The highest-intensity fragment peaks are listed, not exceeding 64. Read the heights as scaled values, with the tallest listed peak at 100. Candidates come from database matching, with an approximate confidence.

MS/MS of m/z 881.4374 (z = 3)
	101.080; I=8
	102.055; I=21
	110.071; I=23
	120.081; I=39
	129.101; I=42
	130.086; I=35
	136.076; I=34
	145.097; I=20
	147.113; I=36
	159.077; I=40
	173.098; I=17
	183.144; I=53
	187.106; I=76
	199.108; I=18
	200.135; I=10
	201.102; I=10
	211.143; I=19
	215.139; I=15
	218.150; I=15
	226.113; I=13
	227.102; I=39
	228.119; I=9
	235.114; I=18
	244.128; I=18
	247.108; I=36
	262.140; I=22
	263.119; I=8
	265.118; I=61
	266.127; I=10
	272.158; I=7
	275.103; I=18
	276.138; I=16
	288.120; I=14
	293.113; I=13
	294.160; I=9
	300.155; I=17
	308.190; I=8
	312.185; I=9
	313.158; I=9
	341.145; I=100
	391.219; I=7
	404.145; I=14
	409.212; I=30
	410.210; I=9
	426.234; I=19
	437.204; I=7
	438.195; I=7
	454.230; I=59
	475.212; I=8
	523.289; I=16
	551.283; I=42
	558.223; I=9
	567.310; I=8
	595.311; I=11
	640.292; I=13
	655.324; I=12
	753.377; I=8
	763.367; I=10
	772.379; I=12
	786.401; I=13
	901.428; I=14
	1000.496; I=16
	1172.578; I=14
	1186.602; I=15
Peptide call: TILDDLRTEDHFSVVDFNHNVR
Confidence: fairly confident, 90%
Molecular formula: C115H176N34O38
Monoisotopic mass: 2641.2885 Da
Error: +0.7 ppm
Explained intensity: 15%
Backbone bonds with an ion: 8 of 21
Neutral mass: 2641.290 Da
Peak labels:
m/z 120.08: immonium F
m/z 110.07: immonium H
m/z 102.06: immonium E
m/z 1000.50: y8
m/z 1186.60: y10
m/z 215.14: b2
m/z 901.43: y7
m/z 1172.58: b10
m/z 786.40: y6
m/z 655.32: b11++
m/z 772.38: b13++
m/z 763.37: b13-H2O++

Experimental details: For digestion, trypsin was used. Note that the instrument was Q Exactive HF-X.